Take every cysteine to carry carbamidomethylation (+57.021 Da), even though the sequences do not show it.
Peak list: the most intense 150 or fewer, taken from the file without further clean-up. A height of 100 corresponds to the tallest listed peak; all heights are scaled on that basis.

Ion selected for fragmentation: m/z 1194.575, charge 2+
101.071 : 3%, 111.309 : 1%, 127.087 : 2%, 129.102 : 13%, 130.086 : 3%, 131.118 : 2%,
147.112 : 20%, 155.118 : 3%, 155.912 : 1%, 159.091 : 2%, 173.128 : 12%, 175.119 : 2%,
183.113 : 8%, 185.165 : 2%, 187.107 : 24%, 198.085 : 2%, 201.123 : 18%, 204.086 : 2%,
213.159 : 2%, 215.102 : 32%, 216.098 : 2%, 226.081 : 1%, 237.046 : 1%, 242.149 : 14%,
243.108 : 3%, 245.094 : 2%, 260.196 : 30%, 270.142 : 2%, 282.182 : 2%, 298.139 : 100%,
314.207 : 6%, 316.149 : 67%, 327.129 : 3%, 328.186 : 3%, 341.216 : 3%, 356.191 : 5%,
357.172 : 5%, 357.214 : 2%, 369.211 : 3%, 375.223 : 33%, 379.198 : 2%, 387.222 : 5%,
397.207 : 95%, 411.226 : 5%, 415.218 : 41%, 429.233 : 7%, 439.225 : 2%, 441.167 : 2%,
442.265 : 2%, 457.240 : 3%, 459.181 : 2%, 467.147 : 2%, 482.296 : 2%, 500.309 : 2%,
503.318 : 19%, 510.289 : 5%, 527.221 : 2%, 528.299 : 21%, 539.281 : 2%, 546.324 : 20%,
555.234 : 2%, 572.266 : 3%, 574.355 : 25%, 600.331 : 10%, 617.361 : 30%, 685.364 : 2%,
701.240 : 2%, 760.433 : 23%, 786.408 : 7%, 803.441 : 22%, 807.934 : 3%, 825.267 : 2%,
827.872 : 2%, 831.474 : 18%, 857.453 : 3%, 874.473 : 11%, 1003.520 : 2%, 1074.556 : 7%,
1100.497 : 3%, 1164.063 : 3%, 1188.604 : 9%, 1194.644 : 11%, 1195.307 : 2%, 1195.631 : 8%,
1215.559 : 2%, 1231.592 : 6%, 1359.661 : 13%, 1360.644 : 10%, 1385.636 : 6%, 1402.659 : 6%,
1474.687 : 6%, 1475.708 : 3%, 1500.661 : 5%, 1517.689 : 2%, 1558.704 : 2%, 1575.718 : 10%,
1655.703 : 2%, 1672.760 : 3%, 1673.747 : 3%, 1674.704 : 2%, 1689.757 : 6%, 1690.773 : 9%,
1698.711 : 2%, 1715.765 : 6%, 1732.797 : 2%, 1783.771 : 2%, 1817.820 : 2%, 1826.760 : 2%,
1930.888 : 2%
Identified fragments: 147.112 [y1], 260.196 [y2], 375.223 [y3], 546.324 [y4], 617.361 [y5], 803.441 [y6], 874.473 [y7], 1003.520 [y8], 1231.592 [y10], 1402.659 [y12], 1517.689 [y13], 1732.797 [y15], 215.102 [b2], 316.149 [b3], 415.218 [b4], 528.299 [b5], 1385.636 [b13], 129.102 [y1-H2O], 130.086 [y1-NH3], 357.214 [y3-H2O], 600.331 [y5-NH3], 786.408 [y6-NH3], 857.453 [y7-NH3], 1500.661 [y13-NH3], 1715.765 [y15-NH3], 298.139 [b3-H2O], 397.207 [b4-H2O], 510.289 [b5-H2O], 187.107 [a2], 387.222 [a4], 500.309 [a5], 173.128 [VT-CO internal], 183.113 [VT-H2O internal], 185.165 [VL-CO internal], 198.085 [NT-H2O internal], 201.123 [VT internal], 213.159 [VL internal], 216.098 [NT internal], 242.149 [LQ internal], 243.108 [QN internal], 314.207 [TVL internal], 341.216 [VLQ internal], 356.191 [LQN internal], 442.265 [TVLQ internal], 457.240 [LQNT internal], 459.181 [QNTD internal], 101.071 [immonium Q], 159.091 [immonium W]
Peptide candidates:
1) DVTVLQNTDGNNNEAWAK(+43.01)DLK, high, 90%
Mods: carbamylation on K18 | Calculated mass: 2387.1353 Da | Bond coverage: 16 of 20 | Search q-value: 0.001 | From protein: Lactotransferrin (LTF, P02788) | Location: 566-586 | Observed mass: 2387.135 Da

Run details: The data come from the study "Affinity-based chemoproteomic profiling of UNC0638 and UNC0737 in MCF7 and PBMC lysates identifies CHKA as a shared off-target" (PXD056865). The specimen is from Homo sapiens. Conditions of this sample: strain: peripheral blood mononuclear cells; material: whole cell lysate; extract: affinity pull-down on immobilised UNC0965 (biotinylated UNC0638). The proteins were cleaved with trypsin. Instrument = Q Exactive. The peak lists were processed by MaxQuant, which moves fragments of known charge to their 1+ m/z.